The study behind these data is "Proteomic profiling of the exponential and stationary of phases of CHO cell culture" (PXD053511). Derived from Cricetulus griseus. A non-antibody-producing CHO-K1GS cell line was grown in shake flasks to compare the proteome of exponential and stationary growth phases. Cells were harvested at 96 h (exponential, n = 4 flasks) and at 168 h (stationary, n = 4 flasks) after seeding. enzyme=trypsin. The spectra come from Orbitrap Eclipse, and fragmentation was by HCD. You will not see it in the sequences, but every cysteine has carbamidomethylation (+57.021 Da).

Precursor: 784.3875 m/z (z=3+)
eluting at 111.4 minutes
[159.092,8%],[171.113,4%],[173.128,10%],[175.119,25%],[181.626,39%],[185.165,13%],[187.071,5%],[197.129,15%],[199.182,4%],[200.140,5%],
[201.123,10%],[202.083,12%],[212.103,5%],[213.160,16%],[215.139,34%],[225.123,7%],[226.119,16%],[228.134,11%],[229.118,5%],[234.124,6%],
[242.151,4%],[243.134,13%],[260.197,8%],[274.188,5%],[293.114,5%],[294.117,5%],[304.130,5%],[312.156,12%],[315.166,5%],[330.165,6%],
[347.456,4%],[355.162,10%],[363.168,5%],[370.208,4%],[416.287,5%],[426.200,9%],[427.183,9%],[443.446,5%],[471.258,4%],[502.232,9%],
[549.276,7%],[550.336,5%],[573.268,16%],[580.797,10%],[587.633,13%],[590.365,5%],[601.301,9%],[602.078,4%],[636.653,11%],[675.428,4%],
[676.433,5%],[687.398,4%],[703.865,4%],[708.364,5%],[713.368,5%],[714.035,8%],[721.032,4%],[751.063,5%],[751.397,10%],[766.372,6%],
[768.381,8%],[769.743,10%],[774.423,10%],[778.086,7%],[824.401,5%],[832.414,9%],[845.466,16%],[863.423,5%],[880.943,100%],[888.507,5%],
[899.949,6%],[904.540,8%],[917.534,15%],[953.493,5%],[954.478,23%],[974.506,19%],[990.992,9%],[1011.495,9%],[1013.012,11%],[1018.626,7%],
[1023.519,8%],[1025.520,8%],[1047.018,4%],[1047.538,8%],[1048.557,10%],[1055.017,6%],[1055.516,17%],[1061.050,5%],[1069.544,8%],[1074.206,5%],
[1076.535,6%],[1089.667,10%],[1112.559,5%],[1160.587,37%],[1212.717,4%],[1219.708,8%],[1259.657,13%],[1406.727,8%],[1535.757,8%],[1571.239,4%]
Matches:
* ELSNFPQEFVWEASHYLVR (confident, 99%)
Error: +1.0 ppm; Intensity explained: 55%; Bonds covered: 16 of 18; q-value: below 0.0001; Precursor neutral mass: 2350.141 Da; Residues whose order the peaks leave open: E1-L2, Y16-L17
Assigned peaks: 159.092 [immonium W], 173.128 [int LS-CO], 175.119 [y1], 185.165 [int LV-CO], 201.123 [int LS], 202.083 [int SN], 213.160 [int LV], 215.139 [a2], 225.123 [b2-H2O], 226.119 [int PQ], 243.134 [b2], 274.188 [y2], 312.156 [b3-H2O], 315.166 [int LSN], 330.165 [b3], 355.162 [int PQE], 426.200 [b4-H2O], 427.183 [b4-NH3], 502.232 [int FPQE], 550.336 [y4], 573.268 [b5-H2O], 580.797 [y9^2], 601.301 [int PQEFV], 687.398 [y5], 703.865 [y11^2], 768.381 [y12^2], 774.423 [y6], 832.414 [y13^2], 845.466 [y7], 880.943 [y14^2], 954.478 [y15^2], 974.506 [y8], 1011.495 [y16^2], 1055.017 [y17^2], 1160.587 [y9], 1259.657 [y10], 1406.727 [y11], 1535.757 [y12]